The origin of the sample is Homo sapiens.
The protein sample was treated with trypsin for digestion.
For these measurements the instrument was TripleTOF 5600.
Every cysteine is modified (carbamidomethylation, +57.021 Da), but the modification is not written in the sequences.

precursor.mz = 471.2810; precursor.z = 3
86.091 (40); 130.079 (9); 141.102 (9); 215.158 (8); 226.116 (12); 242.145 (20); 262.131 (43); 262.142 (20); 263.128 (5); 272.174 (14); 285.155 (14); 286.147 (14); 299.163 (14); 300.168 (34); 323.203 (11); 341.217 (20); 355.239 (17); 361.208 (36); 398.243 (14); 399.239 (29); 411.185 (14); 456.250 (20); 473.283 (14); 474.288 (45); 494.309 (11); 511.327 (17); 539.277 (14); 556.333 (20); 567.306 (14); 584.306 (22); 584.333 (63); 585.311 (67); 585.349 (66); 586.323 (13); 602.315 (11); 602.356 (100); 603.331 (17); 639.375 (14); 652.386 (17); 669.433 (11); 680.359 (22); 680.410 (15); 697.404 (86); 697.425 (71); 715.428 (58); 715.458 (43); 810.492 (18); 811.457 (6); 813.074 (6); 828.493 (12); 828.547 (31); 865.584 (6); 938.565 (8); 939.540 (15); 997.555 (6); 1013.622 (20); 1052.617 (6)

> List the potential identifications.
LWVGQLLQLVDK
Chance of being right: 99%
Not ruled out: none

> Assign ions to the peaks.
{"y(2)": 262.142, "a(2)": 272.174, "internal-VGQ": 285.155, "b(2)": 300.168, "internal-QLV": 341.217, "y(3)": 361.208, "internal-VGQL": 398.243, "b(3)": 399.239, "y(4)": 474.288, "y(5)-H2O": 584.333, "y(5)": 602.356, "b(6)": 697.404, "y(6)-H2O": 697.425, "y(6)": 715.428, "b(7)": 810.492, "y(8)-H2O": 938.565, "y(8)-NH3": 939.540}

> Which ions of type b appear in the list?
b2, b3, b6 and b7.

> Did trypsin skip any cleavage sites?
Missed cleavages: none.

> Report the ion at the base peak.
Identity of m/z 602.356: y(5) - the last 5 residues (QLVDK), charge 1+.

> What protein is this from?
[F-actin]-monooxygenase MICAL1 (MICAL1, Q8TDZ2), residues 969 to 980.